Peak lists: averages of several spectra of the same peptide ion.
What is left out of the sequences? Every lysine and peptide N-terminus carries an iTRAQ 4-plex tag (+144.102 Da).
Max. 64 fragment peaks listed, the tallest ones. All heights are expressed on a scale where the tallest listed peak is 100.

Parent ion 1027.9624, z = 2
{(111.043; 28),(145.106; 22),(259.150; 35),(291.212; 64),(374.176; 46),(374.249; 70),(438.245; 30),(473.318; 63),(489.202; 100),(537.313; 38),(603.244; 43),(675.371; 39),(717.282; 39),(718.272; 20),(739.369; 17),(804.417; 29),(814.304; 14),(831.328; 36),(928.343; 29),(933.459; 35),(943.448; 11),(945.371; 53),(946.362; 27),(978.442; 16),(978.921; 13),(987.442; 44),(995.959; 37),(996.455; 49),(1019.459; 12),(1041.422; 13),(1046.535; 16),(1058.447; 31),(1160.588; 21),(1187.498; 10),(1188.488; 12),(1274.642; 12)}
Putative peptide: NDDNNNNIEESDVM(+15.99)K 99%
Elemental formula: C75[13C]6H131N23[15N]2O35S | Intensity explained: 87% | Bonds covered: 13 of 14
Matched peaks: 145.106 [whole tag], 259.150 [b1], 291.212 [y1], 374.176 [b2], 374.249 [y2-64], 438.245 [y2], 473.318 [y3-64], 489.202 [b3], 537.313 [y3], 603.244 [b4], 675.371 [y5-64], 717.282 [b5], 739.369 [y5], 804.417 [y6-64], 814.304 [b6-17], 831.328 [b6], 928.343 [b7-17], 933.459 [y7-64], 945.371 [b7], 946.362 [b7 iso1], 995.959 [p-64^2+], 996.455 [p-64^2+ iso1], 1041.422 [b8-17], 1046.535 [y8-64], 1058.447 [b8], 1160.588 [y9-64], 1187.498 [b9], 1188.488 [b9 iso1]

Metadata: Sample from Plasmodium falciparum. These are HCD spectra.